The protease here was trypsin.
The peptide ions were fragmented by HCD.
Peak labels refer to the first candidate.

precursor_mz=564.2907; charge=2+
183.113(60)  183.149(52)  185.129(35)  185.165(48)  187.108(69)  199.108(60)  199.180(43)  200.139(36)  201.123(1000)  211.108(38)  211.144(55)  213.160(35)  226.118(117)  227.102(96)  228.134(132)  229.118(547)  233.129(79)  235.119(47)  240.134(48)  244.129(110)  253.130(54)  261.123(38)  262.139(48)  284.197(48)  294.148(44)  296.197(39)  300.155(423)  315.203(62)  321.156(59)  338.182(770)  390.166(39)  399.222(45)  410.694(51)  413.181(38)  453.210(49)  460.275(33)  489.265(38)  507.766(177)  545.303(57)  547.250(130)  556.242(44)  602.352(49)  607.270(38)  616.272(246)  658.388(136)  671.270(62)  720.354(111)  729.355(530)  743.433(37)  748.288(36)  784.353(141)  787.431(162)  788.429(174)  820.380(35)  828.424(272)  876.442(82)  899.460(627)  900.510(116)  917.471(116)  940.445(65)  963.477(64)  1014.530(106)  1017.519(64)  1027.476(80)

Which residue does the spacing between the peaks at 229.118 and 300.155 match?
Observed 71.037, residue mass 71.037, matched to alanine (A).

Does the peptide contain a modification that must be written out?
No, none to report.

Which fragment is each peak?
185.129  int IA
185.165  int VL-CO
201.123  a2
211.108  b2-H2O
213.160  int VL
229.118  b2
284.197  int IAV
300.155  b3
321.156  y2-NH3
338.182  y2
399.222  b4
453.210  y3
616.272  y4
729.355  y5
828.424  y6
899.460  y7

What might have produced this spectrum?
{"DIAVLYDYR": "99%"}
Probable second peptide in the scan: VSGVLDDFM(ox)K, 2+, precursor 563.78. Ions: b2 187.108, b3 244.129, y2 294.148, y4 556.242, y5 671.270, y6 784.353, y8 940.445, y9 1027.476